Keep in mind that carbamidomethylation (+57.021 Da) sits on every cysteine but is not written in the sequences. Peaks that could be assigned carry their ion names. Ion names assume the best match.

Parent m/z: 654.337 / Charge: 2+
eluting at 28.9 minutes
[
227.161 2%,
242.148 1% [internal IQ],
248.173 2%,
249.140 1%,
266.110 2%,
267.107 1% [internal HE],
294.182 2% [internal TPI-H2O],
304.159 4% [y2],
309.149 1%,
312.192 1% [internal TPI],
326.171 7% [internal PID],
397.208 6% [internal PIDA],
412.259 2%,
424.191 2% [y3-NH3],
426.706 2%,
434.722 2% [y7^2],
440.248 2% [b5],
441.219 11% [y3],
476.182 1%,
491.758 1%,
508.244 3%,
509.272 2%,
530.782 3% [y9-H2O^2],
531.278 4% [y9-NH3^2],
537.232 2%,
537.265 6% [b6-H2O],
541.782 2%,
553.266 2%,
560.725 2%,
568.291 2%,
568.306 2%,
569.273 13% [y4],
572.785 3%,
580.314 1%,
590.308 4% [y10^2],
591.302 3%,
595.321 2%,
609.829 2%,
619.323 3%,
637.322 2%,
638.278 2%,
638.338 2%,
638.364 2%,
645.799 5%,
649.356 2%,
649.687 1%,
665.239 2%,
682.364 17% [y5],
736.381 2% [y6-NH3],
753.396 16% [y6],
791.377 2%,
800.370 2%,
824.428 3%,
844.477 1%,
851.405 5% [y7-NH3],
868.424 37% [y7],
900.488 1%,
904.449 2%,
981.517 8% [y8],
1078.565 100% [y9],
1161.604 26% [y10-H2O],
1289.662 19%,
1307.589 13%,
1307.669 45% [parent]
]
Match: AGTPIDAIQHER, 0.99
PTMs: none
Molecular formula: C55H90N18O19
Calculated mass: 1306.6630 Da
Bond coverage: 9 of 11
Protein match: LexA repressor (lexA, Q9A724)
Species: Caulobacter vibrioides
Peptide ends: one end was not made by the enzyme
Stretches of unproven order: A1-G2, E11-R12

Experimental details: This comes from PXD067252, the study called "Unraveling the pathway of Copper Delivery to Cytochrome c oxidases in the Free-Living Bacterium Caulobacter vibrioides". The sample is from Caulobacter vibrioides NA1000. Sample details: strain: NA1000; material: whole cells. Protein cleavage by trypsin. Acquisition instrument: timsTOF Pro.